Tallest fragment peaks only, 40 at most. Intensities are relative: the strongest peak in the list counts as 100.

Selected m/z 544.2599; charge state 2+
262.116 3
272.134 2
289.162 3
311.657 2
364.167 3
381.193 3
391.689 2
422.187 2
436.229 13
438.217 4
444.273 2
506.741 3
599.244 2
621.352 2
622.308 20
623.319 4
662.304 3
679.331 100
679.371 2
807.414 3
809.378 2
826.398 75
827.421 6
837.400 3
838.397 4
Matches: {"GGFFGWFNR": 0.99}
Chemical formula: C54H66N14O11 | Monoisotopic mass: 1086.5035 Da | Matched intensity: 84% | Bonds covered: 5 of 8 | Neutral mass: 1086.505 Da | Residues whose order the peaks leave open: G1-F3, N8-R9
Peak identities: 289.162 = y2, 436.229 = y3, 622.308 = y4, 311.657 = y4++, 679.331 = y5, 826.398 = y6, 262.116 = b3, 272.134 = y2-NH3, 662.304 = y5-NH3, 809.378 = y6-NH3

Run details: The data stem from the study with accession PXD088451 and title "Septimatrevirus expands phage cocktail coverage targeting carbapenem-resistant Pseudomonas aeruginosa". Enzymatic digestion was performed using trypsin. Instrument of acquisition: timsTOF HT.